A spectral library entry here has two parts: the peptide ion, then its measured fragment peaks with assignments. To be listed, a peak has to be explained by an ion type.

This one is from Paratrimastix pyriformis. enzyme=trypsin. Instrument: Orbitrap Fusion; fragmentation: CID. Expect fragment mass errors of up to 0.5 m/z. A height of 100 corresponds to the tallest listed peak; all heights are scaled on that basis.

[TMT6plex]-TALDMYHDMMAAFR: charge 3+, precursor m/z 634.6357
331.23 / 5 <b1>
393.21 / 6 <y3>
447.26 / 16 <y4-NH3>
448.33 / 6 <y4-NH3 M+1>
464.24 / 16 <y4>
465.27 / 5 <y4 M+1>
489.97 / 87 <y8++>
515.26 / 7 <b3>
516.23 / 2 <b3 M+1>
531.59 / 36 <b7++>
571.61 / 16 <y9++>
588.98 / 100 <b8++>
595.19 / 24 <y5>
596.36 / 10 <y5 M+1>
628.77 / 15 <p-H2O+++>
630.32 / 32 <b4>
631.29 / 3 <b4 M+1>
654.56 / 22 <b9++>
720.06 / 18 <b10++>
726.31 / 40 <y6>
727.36 / 20 <y6 M+1>
755.50 / 22 <b11++>
761.34 / 36 <b5>
762.47 / 13 <b5 M+1>
791.22 / 17 <b12++>
841.31 / 72 <y7>
842.38 / 40 <y7 M+1>
924.49 / 56 <b6>
925.57 / 31 <b6 M+1>
978.38 / 20 <y8>
979.48 / 14 <y8 M+1>
Reliability: near certain, 99%

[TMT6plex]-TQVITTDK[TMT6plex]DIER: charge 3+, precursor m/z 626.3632
331.24 / 3 <b1>
417.21 / 38 <y3>
418.21 / 4 <y3 M+1>
445.32 / 49 <y5++>
459.20 / 6 <b2>
460.10 / 1 <b2 M+1>
502.86 / 2 <y6++>
530.37 / 2 <a3>
532.21 / 2 <y4>
553.33 / 2 <y7++>
558.30 / 11 <b3>
559.41 / 2 <b3 M+1>
603.79 / 4 <y8++>
620.38 / 14 <p-H2O+++>
660.34 / 5 <y9++>
671.46 / 8 <b4>
673.33 / 6 <b8++>
709.94 / 5 <y10++>
730.96 / 100 <b9++>
772.33 / 3 <b5>
773.87 / 9 <y11++>
787.51 / 11 <b10++>
843.03 / 4 <b11-H2O++>
852.07 / 53 <b11++>
988.53 / 19 <b7>
989.66 / 4 <b7 M+1>
1206.70 / 2 <y8>
Reliability: near certain, 99%